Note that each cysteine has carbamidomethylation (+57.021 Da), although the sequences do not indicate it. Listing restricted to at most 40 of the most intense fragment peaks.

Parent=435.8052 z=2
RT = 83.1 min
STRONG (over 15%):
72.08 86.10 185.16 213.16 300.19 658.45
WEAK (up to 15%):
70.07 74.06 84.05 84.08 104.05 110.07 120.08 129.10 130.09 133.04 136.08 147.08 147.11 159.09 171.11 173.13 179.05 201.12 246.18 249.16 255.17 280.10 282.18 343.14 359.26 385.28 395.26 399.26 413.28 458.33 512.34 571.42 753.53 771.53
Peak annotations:
147.11: y1 +K
246.18: y2 +V
359.26: y3 +I
458.33: y4 +V
571.42: y5 +L
658.45: y6 +S
771.53: y7 +L
213.16: b2 +VL
300.19: b3 +S
413.28: b4 +L
512.34: b5 +V
129.10: y1-H2O
130.09: y1-NH3
753.53: y7-H2O
282.18: b3-H2O
395.26: b4-H2O
185.16: a2
385.28: a4
173.13: internal-LS-CO
201.12: internal-LS
72.08: imm(V)
84.08: imm(K-NH3)
86.10: imm(L/I)
Proposed sequence: VLSLVIVK (confidence 99%)
Molecular formula: C42H79N9O10 | Error: +1.0 ppm | Backbone bonds with an ion: 7 of 7 | Taxon: Nematostella vectensis | Measured neutral mass: 869.596 Da | Termini: one end was not made by the enzyme | Order not shown by the fragments: none

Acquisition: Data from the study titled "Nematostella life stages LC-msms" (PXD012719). In terms of species, the sample is from Nematostella vectensis. Proteolysis was carried out with trypsin. Acquisition details: instrument Q Exactive, fragmentation HCD.